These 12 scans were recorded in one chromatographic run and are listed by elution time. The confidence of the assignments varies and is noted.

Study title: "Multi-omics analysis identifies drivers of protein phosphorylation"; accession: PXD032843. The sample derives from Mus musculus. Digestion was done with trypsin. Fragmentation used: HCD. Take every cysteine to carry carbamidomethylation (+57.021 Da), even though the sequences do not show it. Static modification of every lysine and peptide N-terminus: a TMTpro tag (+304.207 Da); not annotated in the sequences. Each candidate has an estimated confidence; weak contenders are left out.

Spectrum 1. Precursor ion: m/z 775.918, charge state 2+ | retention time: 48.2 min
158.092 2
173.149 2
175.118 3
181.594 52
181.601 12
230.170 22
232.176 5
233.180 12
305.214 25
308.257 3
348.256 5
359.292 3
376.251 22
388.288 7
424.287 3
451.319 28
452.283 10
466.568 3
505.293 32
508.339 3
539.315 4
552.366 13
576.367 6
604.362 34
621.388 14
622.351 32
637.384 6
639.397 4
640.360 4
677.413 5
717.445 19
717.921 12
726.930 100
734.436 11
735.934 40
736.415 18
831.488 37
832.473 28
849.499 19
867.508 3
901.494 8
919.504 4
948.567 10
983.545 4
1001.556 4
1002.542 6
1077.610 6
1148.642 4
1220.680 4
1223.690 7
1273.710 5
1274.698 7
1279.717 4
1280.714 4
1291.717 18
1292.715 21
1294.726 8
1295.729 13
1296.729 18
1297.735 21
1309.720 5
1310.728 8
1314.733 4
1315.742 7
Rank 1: AEVLDS[Phospho]TK (probable)
Ion assignments: 726.930 is precursor-H3PO4++ | 604.362 is b3 | 505.293 is b2 | 832.473 is b5 | 451.319 is y1 | 305.214 is tag ion | 376.251 is b1 | 717.445 is b4 | 849.499 is y5-H3PO4 | 736.415 is y4-H3PO4 | 621.388 is y3-H3PO4 | 552.366 is y2 | 948.567 is y6-H3PO4 | 901.494 is b6-H3PO4 | 576.367 is a3 | 1002.542 is b7-H3PO4 | 1077.610 is y7-H3PO4 | 348.256 is a1

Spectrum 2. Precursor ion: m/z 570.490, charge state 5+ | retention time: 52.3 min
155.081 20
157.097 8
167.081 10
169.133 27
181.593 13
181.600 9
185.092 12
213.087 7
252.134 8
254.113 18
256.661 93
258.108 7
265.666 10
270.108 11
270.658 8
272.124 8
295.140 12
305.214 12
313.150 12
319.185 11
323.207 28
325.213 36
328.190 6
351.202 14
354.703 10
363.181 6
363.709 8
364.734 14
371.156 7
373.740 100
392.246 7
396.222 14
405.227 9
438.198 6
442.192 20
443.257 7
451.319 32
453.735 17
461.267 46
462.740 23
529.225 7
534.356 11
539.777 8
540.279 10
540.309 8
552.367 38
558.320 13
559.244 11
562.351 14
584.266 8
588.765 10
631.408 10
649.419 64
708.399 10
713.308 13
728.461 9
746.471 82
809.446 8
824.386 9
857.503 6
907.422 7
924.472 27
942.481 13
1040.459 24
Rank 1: SS[Phospho]PPATDPGPVPSSPSQEPPTK (probable)
Ion assignments: 373.740 is y4++ | 746.471 is y4 | 649.419 is y3 | 461.267 is b2-H3PO4 | 552.367 is y2 | 325.213 is y3++ | 451.319 is y1 | 1040.459 is b7 | 155.081 is internal PG | 442.192 is internal PSQE | 254.113 is internal PSS-H2O | 351.202 is internal PGPV | 364.734 is y4-H2O++ | 942.481 is b7-H3PO4 | 558.320 is b3-H3PO4 | 313.150 is internal PSQ | 185.092 is internal PS | 305.214 is tag ion | 295.140 is internal PSQ-H2O | 559.244 is b2 | 534.356 is y2-H2O | 270.108 is internal DPG | 167.081 is internal PS-H2O | 631.408 is y3-H2O | 728.461 is y4-H2O | 824.386 is b5 | 272.124 is internal PSS | 157.097 is internal PS-CO | 252.134 is internal PGP | 584.266 is internal PSSPSQ | 213.087 is internal DP | 907.422 is b6-H2O | 392.246 is b1 | 371.156 is internal TDPG | 258.108 is internal QE | 857.503 is y5-H2O

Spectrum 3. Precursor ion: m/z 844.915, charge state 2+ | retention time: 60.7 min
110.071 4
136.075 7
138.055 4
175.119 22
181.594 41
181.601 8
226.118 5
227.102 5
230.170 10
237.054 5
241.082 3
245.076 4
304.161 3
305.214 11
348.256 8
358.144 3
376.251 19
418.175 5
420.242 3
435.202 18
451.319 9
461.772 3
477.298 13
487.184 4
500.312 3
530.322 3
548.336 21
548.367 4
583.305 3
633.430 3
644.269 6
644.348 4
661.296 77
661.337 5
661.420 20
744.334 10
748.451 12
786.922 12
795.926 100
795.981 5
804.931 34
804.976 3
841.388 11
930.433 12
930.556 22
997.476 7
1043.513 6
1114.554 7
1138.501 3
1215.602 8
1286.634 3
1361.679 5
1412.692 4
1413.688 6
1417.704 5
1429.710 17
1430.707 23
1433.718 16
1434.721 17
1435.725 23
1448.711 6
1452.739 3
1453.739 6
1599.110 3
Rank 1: ATALSVT[Phospho]PEMER (confident)
Ion assignments: 795.926 is precursor-H3PO4++ | 661.296 is y5 | 175.119 is y1 | 930.556 is b7-H3PO4 | 548.336 is b3 | 661.420 is b4 | 376.251 is b1 | 435.202 is y3 | 477.298 is b2 | 748.451 is b5 | 930.433 is y8-H3PO4 | 305.214 is tag ion | 744.334 is y6-H3PO4 | 348.256 is a1 | 1215.602 is y11-H3PO4 | 1114.554 is y10-H3PO4 | 1043.513 is y9-H3PO4 | 644.269 is y5-NH3 | 418.175 is y3-NH3 | 227.102 is internal PE | 487.184 is internal PEME | 358.144 is internal PEM | 530.322 is b3-H2O | 304.161 is y2

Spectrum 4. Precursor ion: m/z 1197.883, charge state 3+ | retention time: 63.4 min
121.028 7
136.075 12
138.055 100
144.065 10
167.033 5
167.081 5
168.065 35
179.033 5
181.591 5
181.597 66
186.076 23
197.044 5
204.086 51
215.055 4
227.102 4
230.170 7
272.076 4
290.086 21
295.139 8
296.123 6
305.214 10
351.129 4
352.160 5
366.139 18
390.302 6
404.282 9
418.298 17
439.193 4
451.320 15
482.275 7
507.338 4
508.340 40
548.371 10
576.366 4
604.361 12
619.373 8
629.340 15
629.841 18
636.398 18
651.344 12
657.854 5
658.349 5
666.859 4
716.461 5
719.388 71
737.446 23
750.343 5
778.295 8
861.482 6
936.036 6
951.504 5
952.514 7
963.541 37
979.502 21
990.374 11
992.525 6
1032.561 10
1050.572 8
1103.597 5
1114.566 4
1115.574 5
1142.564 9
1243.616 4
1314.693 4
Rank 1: LGEDPYYTENGGGQGYSSGPGAS[Phospho]PETQGK (confident)
Ion assignments: 719.388 is b4 | 508.340 is y2 | 963.541 is y6 | 737.446 is y4 | 979.502 is b6 | 629.841 is y10-H3PO4++ isotope | 636.398 is y3 | 418.298 is b1 | 451.320 is y1 | 629.340 is y10-H3PO4++ | 136.075 is Imm-Y | 604.361 is b3 | 305.214 is tag ion | 1032.561 is y7-H3PO4 | 1142.564 is b7 | 619.373 is y3-NH3 | 482.275 is y6++ | 390.302 is a1 | 951.504 is a6 | 1103.597 is y8-H3PO4 | 657.854 is y11-H3PO4++ | 1115.574 is a7 isotope | 1314.693 is y11-H3PO4 | 1243.616 is b8 | 1114.566 is a7 | 576.366 is a3

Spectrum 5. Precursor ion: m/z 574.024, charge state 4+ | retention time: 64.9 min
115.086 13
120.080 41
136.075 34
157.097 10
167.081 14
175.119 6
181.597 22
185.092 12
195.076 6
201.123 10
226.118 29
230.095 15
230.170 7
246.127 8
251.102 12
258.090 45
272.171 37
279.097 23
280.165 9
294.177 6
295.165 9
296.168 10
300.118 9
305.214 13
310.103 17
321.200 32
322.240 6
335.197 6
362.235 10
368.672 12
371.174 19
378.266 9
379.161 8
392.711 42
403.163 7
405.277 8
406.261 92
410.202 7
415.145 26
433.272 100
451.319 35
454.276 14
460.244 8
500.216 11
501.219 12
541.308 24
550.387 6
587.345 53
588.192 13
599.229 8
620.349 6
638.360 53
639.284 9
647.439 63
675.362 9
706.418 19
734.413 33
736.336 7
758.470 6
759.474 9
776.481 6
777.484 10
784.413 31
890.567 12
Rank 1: QPGFPQPSPSDDPSLS[Phospho]PR (probable)
Ion assignments: 433.272 is b1 | 587.345 is b3 | 638.360 is y6-H3PO4 | 120.080 is Imm-F | 272.171 is y2 | 734.413 is b4 | 415.145 is internal PSDD | 541.308 is y5-H3PO4 | 706.418 is a4 | 454.276 is y4-H3PO4 | 305.214 is tag ion | 368.672 is y6++ | 300.118 is internal PSD | 639.284 is y5 | 405.277 is a1 | 599.229 is internal PSPSDD | 736.336 is y6 | 410.202 is internal PQPS | 175.119 is y1

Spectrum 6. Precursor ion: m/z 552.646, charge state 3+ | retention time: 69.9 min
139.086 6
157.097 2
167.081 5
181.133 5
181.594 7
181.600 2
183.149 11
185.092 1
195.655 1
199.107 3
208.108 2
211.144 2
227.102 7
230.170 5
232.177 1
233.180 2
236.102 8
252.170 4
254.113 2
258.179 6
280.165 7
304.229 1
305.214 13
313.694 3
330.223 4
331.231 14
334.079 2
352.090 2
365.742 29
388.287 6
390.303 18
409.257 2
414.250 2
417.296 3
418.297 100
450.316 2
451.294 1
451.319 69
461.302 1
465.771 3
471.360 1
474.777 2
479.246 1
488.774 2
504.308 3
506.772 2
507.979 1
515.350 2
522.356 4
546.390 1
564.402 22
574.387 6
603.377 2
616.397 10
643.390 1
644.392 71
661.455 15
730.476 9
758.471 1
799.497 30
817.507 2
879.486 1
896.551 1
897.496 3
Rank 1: IPEPSS[Phospho]PIK (confident)
Ion assignments: 418.297 is b1 | 644.392 is b3 | 451.319 is y1 | 365.742 is y4-H3PO4++ | 564.402 is y2 | 390.303 is a1 | 661.455 is y3 | 331.231 is y3++ | 305.214 is tag ion | 183.149 is internal PI-CO | 616.397 is a3 | 730.476 is y4-H3PO4 | 227.102 is internal PE | 167.081 is internal PS-H2O | 897.496 is b6-H3PO4 | 199.107 is internal PE-CO | 352.090 is internal PSS[Phospho] | 157.097 is internal PS-CO | 506.772 is y6++ | 409.257 is y5-H3PO4++ | 211.144 is internal PI | 817.507 is y5-H3PO4 | 515.350 is b2 | 334.079 is internal PSS[Phospho]-H2O | 185.092 is internal PS | 546.390 is y2-H2O

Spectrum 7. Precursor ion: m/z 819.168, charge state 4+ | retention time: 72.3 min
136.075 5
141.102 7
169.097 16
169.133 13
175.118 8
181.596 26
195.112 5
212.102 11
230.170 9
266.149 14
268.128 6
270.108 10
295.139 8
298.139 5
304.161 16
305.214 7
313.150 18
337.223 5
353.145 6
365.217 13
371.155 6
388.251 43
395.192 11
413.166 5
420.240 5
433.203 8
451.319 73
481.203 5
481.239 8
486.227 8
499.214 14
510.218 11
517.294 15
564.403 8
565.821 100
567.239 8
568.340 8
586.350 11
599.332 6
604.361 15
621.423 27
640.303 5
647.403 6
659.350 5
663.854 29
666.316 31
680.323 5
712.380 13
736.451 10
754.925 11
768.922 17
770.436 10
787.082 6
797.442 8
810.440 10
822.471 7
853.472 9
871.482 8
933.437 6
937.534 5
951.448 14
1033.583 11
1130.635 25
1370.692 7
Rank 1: T[Phospho]PTPSTPGDTQPNTPAPVPPAEDGIK (probable)
Ion assignments: 565.821 is y8++ | 451.319 is y1 | 666.316 is b3-H2O | 621.423 is y3 | 1130.635 is y8 | 313.150 is internal PNT | 169.097 is internal PA | 517.294 is y7++ | 266.149 is internal PAP | 499.214 is internal PGDTQ | 951.448 is b6-H2O | 365.217 is internal PAPV | 510.218 is internal PPAED | 212.102 is internal PN | 586.350 is b3-H3PO4 | 1033.583 is y7 | 395.192 is internal PPAE | 736.451 is y4 | 270.108 is internal PGD | 770.436 is b5-H3PO4 | 481.239 is internal PNTPA | 871.482 is b6-H3PO4 | 295.139 is internal PNT-H2O | 486.227 is b1 | 564.403 is y2 | 567.239 is internal PPAEDG | 141.102 is internal PA-CO | 305.214 is tag ion | 371.155 is internal TPGD | 298.139 is internal PAE | 195.112 is internal PP | 413.166 is internal PAED

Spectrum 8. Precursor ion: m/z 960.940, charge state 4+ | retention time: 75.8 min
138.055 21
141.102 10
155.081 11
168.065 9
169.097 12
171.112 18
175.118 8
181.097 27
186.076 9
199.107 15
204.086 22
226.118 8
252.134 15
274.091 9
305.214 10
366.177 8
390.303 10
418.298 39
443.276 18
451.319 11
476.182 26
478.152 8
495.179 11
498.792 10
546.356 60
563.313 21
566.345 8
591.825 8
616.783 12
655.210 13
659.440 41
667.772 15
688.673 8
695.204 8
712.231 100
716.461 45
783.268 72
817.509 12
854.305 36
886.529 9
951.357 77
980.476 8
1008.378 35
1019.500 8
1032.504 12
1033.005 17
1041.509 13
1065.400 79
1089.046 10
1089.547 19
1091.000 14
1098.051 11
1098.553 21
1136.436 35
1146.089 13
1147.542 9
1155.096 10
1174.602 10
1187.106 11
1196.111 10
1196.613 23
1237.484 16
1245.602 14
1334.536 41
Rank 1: LQLGTS[Phospho]QEGQGQTGSHGELLTPTAGGPAAGCCCR (probable); or LQLGTSQEGQGQTGS[Phospho]HGELLTPTAGGPAAGCCCR (unlikely)
The site of the modification is ambiguous.
Ion assignments, assuming the first: 712.231 is y5 | 1065.400 is y10 | 951.357 is y8 | 783.268 is y6 | 546.356 is b2 | 716.461 is b4 | 1334.536 is y13 | 659.440 is b3 | 418.298 is b1 | 854.305 is y7 | 1136.436 is y11 | 1008.378 is y9 | 181.097 is internal TP-H2O | 476.182 is y8++ | 1098.553 is b19-H3PO4++ isotope | 171.112 is internal LG | 1237.484 is y12 | 667.772 is y13++ | 199.107 is internal TP | 1245.602 is b21-NH3++ | 655.210 is y4 | 1041.509 is b18-H3PO4++ | 169.097 is internal PA | 817.509 is b5 | 495.179 is y3 | 155.081 is internal GP | 1098.051 is b19-H3PO4++ | 141.102 is internal PA-CO | 390.303 is a1 | 305.214 is tag ion | 886.529 is b6-H3PO4 | 226.118 is internal GPA | 478.152 is y3-NH3 | 695.204 is y5-NH3 | 175.118 is y1

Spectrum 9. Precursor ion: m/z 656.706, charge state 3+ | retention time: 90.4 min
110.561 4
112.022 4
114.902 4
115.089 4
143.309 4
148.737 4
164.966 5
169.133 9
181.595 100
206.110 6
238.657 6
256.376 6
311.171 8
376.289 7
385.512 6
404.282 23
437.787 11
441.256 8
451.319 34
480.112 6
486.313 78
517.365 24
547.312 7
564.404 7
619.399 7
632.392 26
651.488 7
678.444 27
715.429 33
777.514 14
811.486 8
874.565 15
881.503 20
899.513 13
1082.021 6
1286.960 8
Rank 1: VLDT[Phospho]PSPPVNLK (likely); or VLDTPS[Phospho]PPVNLK (unlikely)
The site of the modification is ambiguous.
Ion assignments, assuming the first: 486.313 is y6++ | 451.319 is y1 | 715.429 is b4-H3PO4 | 678.444 is y3 | 632.392 is b3 | 517.365 is b2 | 404.282 is b1 | 874.565 is y5 | 777.514 is y4 | 899.513 is b6-H3PO4 | 437.787 is y5++ | 311.171 is internal PVN | 376.289 is a1 | 564.404 is y2

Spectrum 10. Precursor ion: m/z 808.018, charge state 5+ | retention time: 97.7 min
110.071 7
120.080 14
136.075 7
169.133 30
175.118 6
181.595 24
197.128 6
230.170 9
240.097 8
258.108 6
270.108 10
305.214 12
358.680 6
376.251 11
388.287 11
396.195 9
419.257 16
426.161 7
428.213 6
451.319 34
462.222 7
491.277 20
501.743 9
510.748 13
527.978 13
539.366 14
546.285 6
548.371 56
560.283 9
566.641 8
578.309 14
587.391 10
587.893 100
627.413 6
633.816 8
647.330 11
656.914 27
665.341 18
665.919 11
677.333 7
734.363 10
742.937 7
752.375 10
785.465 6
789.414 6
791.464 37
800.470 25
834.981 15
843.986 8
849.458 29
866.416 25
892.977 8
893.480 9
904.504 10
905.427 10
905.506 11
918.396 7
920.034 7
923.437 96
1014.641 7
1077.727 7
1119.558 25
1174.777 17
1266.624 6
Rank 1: ADSSSGGGPVFSSTGILEQGLSPGDSS[Phospho]PPKPK (likely); or ADSSSGGGPVFSSTGILEQGLSPGDS[Phospho]SPPKPK (unlikely)
The site of the modification is ambiguous.
Ion assignments, assuming the first: 587.893 is y5++ | 923.437 is b8 | 548.371 is y2 | 451.319 is y1 | 169.133 is internal PV-CO | 849.458 is y10++ | 866.416 is b7 | 1119.558 is b10 | 800.470 is y10-H3PO4++ | 491.277 is b2 | 665.341 is b4 | 1174.777 is y5 | 120.080 is Imm-F | 539.366 is y4++ | 578.309 is b3 | 305.214 is tag ion | 647.330 is b4-H2O | 665.919 is y7-H3PO4++ | 376.251 is b1 | 270.108 is internal PGD | 752.375 is b5 | 905.427 is b8-H2O | 734.363 is b5-H2O | 893.480 is y11++ isotope | 240.097 is internal EQ-H2O | 566.641 is y10+++ | 892.977 is y11++ | 843.986 is y11-H3PO4++ | 1077.727 is y4 | 258.108 is internal EQ | 428.213 is internal LEQG | 1266.624 is b11 | 197.128 is internal PV | 627.413 is internal PPK

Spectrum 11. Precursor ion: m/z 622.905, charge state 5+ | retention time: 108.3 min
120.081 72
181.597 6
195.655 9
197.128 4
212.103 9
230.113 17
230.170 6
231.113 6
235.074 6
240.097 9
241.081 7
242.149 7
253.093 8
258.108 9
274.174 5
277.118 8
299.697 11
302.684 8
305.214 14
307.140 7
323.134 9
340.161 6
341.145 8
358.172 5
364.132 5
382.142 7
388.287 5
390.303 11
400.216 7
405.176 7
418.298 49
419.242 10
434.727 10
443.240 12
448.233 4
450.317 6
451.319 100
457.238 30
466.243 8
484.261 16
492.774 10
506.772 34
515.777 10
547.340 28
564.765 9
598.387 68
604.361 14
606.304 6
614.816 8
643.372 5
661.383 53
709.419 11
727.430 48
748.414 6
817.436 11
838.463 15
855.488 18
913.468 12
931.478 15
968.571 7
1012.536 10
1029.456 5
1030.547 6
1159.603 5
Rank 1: IEGGSS[Phospho]NVFSM[Oxidation]FEQTQIQEFK (probable); or IEGGS[Phospho]SNVFSM[Oxidation]FEQTQIQEFK (unlikely)
The site of the modification is ambiguous.
Ion assignments, assuming the first: 451.319 is y1 | 120.081 is Imm-F | 598.387 is y2 | 661.383 is b4 | 418.298 is b1 | 727.430 is y3 | 547.340 is b2 | 855.488 is y4 | 230.113 is internal QT | 931.478 is b7-H3PO4 | 838.463 is y4-NH3 | 604.361 is b3 | 305.214 is tag ion | 299.697 is y2++ | 709.419 is y3-H2O | 817.436 is b6-H3PO4 | 390.303 is a1 | 419.242 is y4-H2O++ | 258.108 is internal EQ | 212.103 is internal QT-H2O | 240.097 is internal EQ-H2O | 277.118 is internal FE | 382.142 is internal FSM[Oxidation] | 242.149 is internal QI | 968.571 is y5 | 405.176 is internal FEQ | 340.161 is internal QTQ-H2O | 748.414 is b5 | 1030.547 is b8-H3PO4 | 235.074 is internal SM[Oxidation] | 643.372 is b4-H2O | 358.172 is internal QTQ | 364.132 is internal FSM[Oxidation]-H2O | 1029.456 is b7

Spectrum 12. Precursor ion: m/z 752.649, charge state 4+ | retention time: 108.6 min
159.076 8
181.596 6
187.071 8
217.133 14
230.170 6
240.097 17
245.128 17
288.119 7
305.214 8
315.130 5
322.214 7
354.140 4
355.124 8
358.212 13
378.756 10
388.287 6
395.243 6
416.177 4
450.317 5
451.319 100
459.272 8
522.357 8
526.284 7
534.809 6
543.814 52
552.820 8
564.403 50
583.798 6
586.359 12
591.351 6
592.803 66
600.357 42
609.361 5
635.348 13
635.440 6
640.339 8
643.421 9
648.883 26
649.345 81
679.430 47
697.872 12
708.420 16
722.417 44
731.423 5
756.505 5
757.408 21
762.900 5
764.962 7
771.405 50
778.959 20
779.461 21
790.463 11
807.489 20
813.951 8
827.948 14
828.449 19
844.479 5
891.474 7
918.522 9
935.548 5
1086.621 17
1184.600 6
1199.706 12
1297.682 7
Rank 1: RLS[Phospho]LSQDLPFLMTGEQQDLK (confident)
Ion assignments: 451.319 is y1 | 649.345 is b8++ | 592.803 is b7++ | 543.814 is b7-H3PO4++ | 564.403 is y2 | 771.405 is b10++ | 679.430 is y3 | 722.417 is b10-H3PO4++ | 600.357 is b8-H3PO4++ | 648.883 is b9-H3PO4++ | 779.461 is b11-H3PO4++ isotope | 807.489 is y4 | 778.959 is b11-H3PO4++ | 828.449 is b11++ isotope | 1086.621 is b7-H3PO4 | 245.128 is internal PF | 217.133 is internal PF-CO | 827.948 is b11++ | 358.212 is internal LPF | 697.872 is b9++ | 1199.706 is b8-H3PO4 | 790.463 is y4-NH3 | 378.756 is b4-H3PO4++ | 918.522 is y5-NH3 | 643.421 is b3-H3PO4 | 159.076 is internal TG | 640.339 is b8-H2O++ | 187.071 is internal GE | 459.272 is y5-H2O++ | 305.214 is tag ion | 288.119 is internal TGE | 1297.682 is b8 | 322.214 is b3-H3PO4++ | 526.284 is b6-H2O++ | 583.798 is b7-H2O++ | 395.243 is y4-H2O++ | 1184.600 is b7 | 756.505 is b4-H3PO4 | 844.479 is b12-H3PO4++ | 935.548 is y5 | 315.130 is internal GEQ | 416.177 is internal TGEQ